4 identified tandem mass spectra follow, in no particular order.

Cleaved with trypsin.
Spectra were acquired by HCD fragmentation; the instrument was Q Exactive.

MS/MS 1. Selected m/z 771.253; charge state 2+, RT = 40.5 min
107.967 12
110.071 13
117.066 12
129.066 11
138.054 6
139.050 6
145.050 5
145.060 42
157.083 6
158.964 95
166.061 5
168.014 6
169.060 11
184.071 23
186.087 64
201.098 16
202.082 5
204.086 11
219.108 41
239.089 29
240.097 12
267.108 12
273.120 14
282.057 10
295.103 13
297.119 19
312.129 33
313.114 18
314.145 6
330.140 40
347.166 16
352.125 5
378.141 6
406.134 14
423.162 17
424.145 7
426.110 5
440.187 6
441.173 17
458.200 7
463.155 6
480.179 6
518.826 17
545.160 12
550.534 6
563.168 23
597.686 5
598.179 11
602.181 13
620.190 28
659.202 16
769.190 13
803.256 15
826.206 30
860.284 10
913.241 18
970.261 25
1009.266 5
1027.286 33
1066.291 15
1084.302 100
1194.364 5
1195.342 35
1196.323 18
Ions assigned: y1 = 168.014 | y3 = 282.057 | y5 = 426.110 | y6 = 563.168 | y7 = 620.190 | y8 = 769.190 | y9 = 826.206 | y10 = 913.241 | y11 = 970.261 | y12 = 1027.286 | y13 = 1084.302 | b2 = 145.060 | b3 = 202.082 | b4 = 330.140 | b5 = 458.200 | y6-H2O = 545.160 | y7-H2O = 602.181 | y12-H2O = 1009.266 | y13-H2O = 1066.291 | y14-NH3 = 1195.342 | b3-H2O = 184.071 | b4-H2O = 312.129 | b4-NH3 = 313.114 | b5-H2O = 440.187 | b5-NH3 = 441.173 | a2 = 117.066 | int. GQ = 186.087 | int. SGQ = 273.120 | int. GQQ = 314.145 | immonium H = 110.071
Peptide candidates:
* GSGQQGGGSGC[+45.9877]GHGSGGC[+45.9877] 0.90

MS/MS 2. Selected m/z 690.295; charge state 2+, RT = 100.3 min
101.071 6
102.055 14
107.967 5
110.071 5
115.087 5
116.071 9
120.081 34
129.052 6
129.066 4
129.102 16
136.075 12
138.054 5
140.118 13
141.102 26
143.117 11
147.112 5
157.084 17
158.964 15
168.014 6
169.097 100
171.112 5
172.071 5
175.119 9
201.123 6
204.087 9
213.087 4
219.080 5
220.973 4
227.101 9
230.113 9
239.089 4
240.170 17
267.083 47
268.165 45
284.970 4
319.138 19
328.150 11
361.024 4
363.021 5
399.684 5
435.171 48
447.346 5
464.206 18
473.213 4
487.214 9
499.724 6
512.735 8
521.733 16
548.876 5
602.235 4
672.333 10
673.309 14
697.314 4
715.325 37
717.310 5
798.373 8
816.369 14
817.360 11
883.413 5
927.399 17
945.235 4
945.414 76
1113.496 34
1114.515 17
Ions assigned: y1 = 168.014 | y2 = 267.083 | y4 = 435.171 | b2 = 129.066 | b5 = 487.214 | b6 = 602.235 | b7 = 715.325 | b8 = 816.369 | b9 = 945.414 | b9 2+ = 473.213 | b10 2+ = 521.733 | b11 = 1113.496 | b7-H2O = 697.314 | b8-H2O = 798.373 | b8-H2O 2+ = 399.684 | b9-H2O = 927.399 | b9-H2O 2+ = 464.206 | b10-H2O 2+ = 512.735 | a2 = 101.071 | int. PAV = 268.165 | int. TEP = 328.150 | immonium E = 102.055
Peptide candidates:
* AGDKDDITEPAVC[+45.9877] 0.90

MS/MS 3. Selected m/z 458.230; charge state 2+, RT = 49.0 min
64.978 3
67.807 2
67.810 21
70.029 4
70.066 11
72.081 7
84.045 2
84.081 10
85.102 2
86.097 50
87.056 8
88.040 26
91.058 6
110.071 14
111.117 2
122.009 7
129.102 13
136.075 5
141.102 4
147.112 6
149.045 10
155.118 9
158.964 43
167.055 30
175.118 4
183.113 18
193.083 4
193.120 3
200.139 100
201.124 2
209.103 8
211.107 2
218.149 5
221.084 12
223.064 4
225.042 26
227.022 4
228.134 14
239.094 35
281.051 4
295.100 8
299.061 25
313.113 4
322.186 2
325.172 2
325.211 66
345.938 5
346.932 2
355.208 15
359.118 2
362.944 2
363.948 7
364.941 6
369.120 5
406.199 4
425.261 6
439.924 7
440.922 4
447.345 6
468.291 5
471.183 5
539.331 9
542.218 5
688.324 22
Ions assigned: y1 = 147.112 | y2 = 218.149 | y3 = 355.208 | y4 = 468.291 | y5 = 539.331 | y6 = 688.324 | b2 = 228.134 | y1-H2O = 129.102 | y2-NH3 = 201.124 | b2-NH3 = 211.107 | b3-H2O = 359.118 | a1 = 87.056 | a2 = 200.139 | int. AIH = 322.186 | int. C[+45.9877]AIH = 471.183 | immonium K-NH3 = 84.081 | immonium L/I = 86.097 | immonium H = 110.071
Peptide candidates:
* NLC[+45.9877]AIHAK 0.90

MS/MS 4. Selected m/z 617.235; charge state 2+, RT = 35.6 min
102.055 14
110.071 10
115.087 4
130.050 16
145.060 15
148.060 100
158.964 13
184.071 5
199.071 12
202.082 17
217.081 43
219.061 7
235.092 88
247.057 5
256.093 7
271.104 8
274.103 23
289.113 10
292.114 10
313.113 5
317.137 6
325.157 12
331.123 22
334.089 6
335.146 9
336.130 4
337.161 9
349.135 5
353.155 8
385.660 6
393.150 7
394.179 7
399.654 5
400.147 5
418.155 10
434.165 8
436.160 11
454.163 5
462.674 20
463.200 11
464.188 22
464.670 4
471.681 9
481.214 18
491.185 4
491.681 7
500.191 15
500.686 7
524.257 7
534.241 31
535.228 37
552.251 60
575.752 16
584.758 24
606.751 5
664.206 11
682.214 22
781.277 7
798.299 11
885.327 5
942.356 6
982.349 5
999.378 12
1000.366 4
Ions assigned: y1 = 148.060 | y2 = 235.092 | y3 = 292.114 | y4 = 349.135 | y7 = 682.214 | b3 = 353.155 | b5 = 481.214 | b6 = 552.251 | b7 2+ = 325.157 | b8 = 798.299 | b8 2+ = 399.654 | b9 = 885.327 | b10 = 942.356 | b10 2+ = 471.681 | b11 = 999.378 | b11 2+ = 500.191 | y1-H2O = 130.050 | y2-H2O = 217.081 | y3-H2O = 274.103 | y4-H2O = 331.123 | y5-H2O = 418.155 | y7-H2O = 664.206 | y11-H2O = 1000.366 | y11-H2O 2+ = 500.686 | b2-NH3 = 199.071 | b3-H2O = 335.146 | b3-NH3 = 336.130 | b4-NH3 = 393.150 | b5-H2O = 463.200 | b5-NH3 = 464.188 | b6-H2O = 534.241 | b6-NH3 = 535.228 | b8-NH3 = 781.277 | b9-H2O 2+ = 434.165 | b10-H2O 2+ = 462.674 | b11-NH3 = 982.349 | b11-H2O 2+ = 491.185 | b11-NH3 2+ = 491.681 | a6 = 524.257 | int. SG = 145.060 | int. SGG-H2O = 184.071 | int. SGG = 202.082 | int. PC[+45.9877]-CO = 219.061 | int. PC[+45.9877] = 247.057 | int. SGGS = 289.113 | int. PC[+45.9877]S = 334.089 | int. HGAA = 337.161 | immonium H = 110.071
Peptide candidates:
* QSHGAAPC[+45.9877]SGGSQ[+0.9840] 0.90